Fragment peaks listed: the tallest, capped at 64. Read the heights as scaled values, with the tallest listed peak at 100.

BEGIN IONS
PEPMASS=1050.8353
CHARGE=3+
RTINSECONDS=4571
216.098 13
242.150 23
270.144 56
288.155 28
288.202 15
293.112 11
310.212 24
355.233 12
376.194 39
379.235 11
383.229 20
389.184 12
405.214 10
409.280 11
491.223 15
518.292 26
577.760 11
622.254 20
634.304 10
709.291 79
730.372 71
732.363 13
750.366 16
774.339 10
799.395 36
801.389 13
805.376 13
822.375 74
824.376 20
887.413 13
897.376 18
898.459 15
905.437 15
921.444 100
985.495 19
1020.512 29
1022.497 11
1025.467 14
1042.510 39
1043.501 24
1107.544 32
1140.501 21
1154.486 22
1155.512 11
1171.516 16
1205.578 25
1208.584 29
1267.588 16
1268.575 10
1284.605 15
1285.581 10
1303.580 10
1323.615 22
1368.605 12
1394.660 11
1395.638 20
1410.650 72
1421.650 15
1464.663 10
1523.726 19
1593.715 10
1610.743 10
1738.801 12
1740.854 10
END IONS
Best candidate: QLYEEEIHELQSQISDTSVVLSMDNSR (confidence 99%)
Calculated mass: 3149.4823 Da | Bonds covered: 19 of 26 | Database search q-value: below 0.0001 | Protein match: Keratin, type II cytoskeletal 8 (KRT8, A0A8C0TLW9)
Peak labels: 921.444 y8; 709.291 y6; 822.375 y7; 1410.650 y13; 270.144 int. TSV-H2O; 376.194 y3; 1107.544 y10; 1208.584 y11; 1020.512 y9; 288.155 int. TSV; 242.150 b2; 1323.615 y12; 1154.486 b9-NH3; 622.254 y5; 1395.638 b11-NH3; 1523.726 y14; 1171.516 b9; 750.366 b12++; 1267.588 b10-NH3; 905.437 b7; 491.223 y4; 1284.605 b10; 1025.467 b8-NH3; 216.098 int. QS; 805.376 b13-H2O++; 887.413 b7-H2O; 1738.801 y16; 577.760 b9-NH3++; 1394.660 b11-H2O; 293.112 int. YE; 405.214 b3; 774.339 b6-H2O; 634.304 b10-NH3++; 1610.743 b13-NH3; 1740.854 b14

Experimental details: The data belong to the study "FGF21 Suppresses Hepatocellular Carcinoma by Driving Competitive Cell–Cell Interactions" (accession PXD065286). Material from Canis lupus familiaris was analysed. Experimental condition: strain: MDCK; material: cells; genotype: FLAG-tagged ASK1 stable expression with tetracycline-inducible Scrib shRNA; extract: biotin switch, anti-FLAG immunoprecipitation of ASK1, trypsin digest. Digestion was done with trypsin. Tandem mass spectra were obtained on Q Exactive.